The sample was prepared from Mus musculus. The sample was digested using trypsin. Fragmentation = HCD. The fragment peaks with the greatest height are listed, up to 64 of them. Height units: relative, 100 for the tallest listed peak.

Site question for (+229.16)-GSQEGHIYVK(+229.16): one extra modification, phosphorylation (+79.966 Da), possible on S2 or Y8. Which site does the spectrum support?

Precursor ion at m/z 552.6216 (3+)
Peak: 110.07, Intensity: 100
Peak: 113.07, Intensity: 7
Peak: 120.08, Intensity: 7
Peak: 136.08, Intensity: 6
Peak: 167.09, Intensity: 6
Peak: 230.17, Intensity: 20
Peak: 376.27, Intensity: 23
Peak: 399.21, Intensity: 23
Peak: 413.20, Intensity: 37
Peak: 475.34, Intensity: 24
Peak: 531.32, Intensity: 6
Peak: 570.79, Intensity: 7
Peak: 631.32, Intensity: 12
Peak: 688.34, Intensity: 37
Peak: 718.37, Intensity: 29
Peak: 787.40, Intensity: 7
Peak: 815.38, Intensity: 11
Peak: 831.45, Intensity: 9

The modification is located at Y8, i.e. (+229.16)-GSQEGHIY(+79.97)VK(+229.16). b6 2+ at 413.20, b5 at 688.34 and y3 at 718.37 can be explained by Y8 but not by S2.

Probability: 0.99
Interpreted peaks: y1 at 376.27; y2 at 475.34; y3 at 718.37; y4 at 831.45; b4 at 631.32; b5 at 688.34; b6 2+ at 413.20; H immonium at 110.07; Y immonium at 136.08; whole tag at 230.17